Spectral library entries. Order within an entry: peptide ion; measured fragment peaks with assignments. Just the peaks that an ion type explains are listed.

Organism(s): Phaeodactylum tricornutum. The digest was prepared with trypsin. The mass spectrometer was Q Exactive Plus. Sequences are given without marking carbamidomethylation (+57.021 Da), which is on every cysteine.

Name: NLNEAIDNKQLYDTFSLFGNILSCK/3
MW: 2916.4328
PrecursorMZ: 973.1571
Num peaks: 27
200.14 78 a2
201.12 19 int SL
216.10 11 int NE-CO
217.08 14 int DT
226.08 8 int NE-H2O
228.13 68 b2
242.15 16 int QL
244.09 18 int NE
279.09 10 int YD
285.16 15 int GNI
297.12 13 int NEA-H2O
307.14 34 y2
315.13 11 int NEA
342.18 13 b3
394.17 98 y3
471.22 12 b4
507.26 46 y4
542.25 18 b5
655.35 9 b6
734.38 13 y6
791.40 100 y7
938.48 83 y8
995.50 11 b9-NH3
1051.56 13 y9
1138.60 48 y10
1253.65 13 b11
1285.64 17 y11
Conf.: 90%

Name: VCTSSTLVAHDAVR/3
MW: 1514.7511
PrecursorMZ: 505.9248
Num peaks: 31
110.07 47 Imm-H
133.04 28 Imm-C(cam)
158.09 11 y1-NH3
161.09 14 int TS-CO
171.08 24 int TS-H2O
175.12 60 y1
187.14 17 int TL-CO
189.09 18 int TS
197.13 10 int TL-H2O
215.14 14 int TL
232.11 14 a2
234.09 13 int CT-CO
260.11 23 b2
262.08 11 int CT
299.16 18 y5++
334.68 10 y6++
345.22 31 y3
384.21 9 y7++
389.20 7 int SSTL
440.75 10 y8++
460.25 25 y4
491.28 11 y9++
534.79 8 y10++
578.31 11 y11++
597.31 45 y5
668.35 100 y6
767.41 76 y7
880.50 27 y8
981.55 16 y9
1068.58 16 y10
1155.61 11 y11
Conf.: 99%

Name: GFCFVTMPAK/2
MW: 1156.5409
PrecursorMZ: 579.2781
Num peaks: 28
84.08 18 Imm-K-NH3
104.05 4 Imm-M
120.08 100 Imm-F
129.10 21 y1-H2O
130.09 11 y1-NH3
133.04 70 Imm-C(cam)
141.10 7 int PA-CO
147.11 24 y1
169.10 8 int PA
177.10 63 a2
200.14 5 y2-H2O
201.12 6 y2-NH3
205.10 15 b2
218.15 8 y2
247.14 3 int FV
280.11 25 int FC-CO
297.19 5 y3-H2O
308.11 14 int FC
315.20 85 y3
348.19 6 int FVT
365.13 13 b3
407.17 6 int CFV
446.24 13 y4
547.29 16 y5
646.36 19 y6
793.43 16 y7
953.45 4 y8
954.46 5 y8 M+1
Conf.: 99%

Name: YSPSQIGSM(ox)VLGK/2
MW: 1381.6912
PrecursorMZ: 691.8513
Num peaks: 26
101.07 100 Imm-Q
129.10 51 y1-H2O
130.09 15 y1-NH3
136.08 85 Imm-Y
147.11 28 y1
204.13 52 y2
223.11 61 a2
251.10 19 b2
295.14 42 int PSQ-H2O
313.15 57 int PSQ
317.22 29 y3
391.16 11 int GSM(ox)V
416.28 11 y4
426.23 17 int PSQI
465.76 11 y9-H2O++
534.80 17 y11-CH4SO++
566.80 37 y11++
643.37 38 y7-CH4SO
707.37 75 y7
756.46 23 y8-CH4SO
820.46 39 y8
931.49 10 y9-NH3
948.51 11 y9
1035.54 26 y10
1068.60 13 y11-CH4SO
1132.60 14 y11
Conf.: 99%

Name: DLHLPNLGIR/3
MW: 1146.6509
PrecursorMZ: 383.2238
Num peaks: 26
86.10 100 Imm-L/I
87.06 5 Imm-N
88.04 11 a1
110.07 23 Imm-H
112.09 2 Imm-R-NH3
143.12 13 int LG-CO
158.09 11 y1-NH3
171.11 7 int LG
175.12 42 y1
201.12 9 a2
212.10 8 int PN
223.15 8 int LH-CO
251.15 16 int LH
271.18 3 y2-NH3
288.20 18 y2
345.22 66 y3
348.16 8 b3-H2O
364.23 2 int LHL
366.18 49 b3
451.26 3 a4
458.31 13 y4
479.26 21 b4
555.33 2 y5-NH3
572.35 2 y5
652.37 2 y6-NH3
690.35 3 b6
Conf.: 99%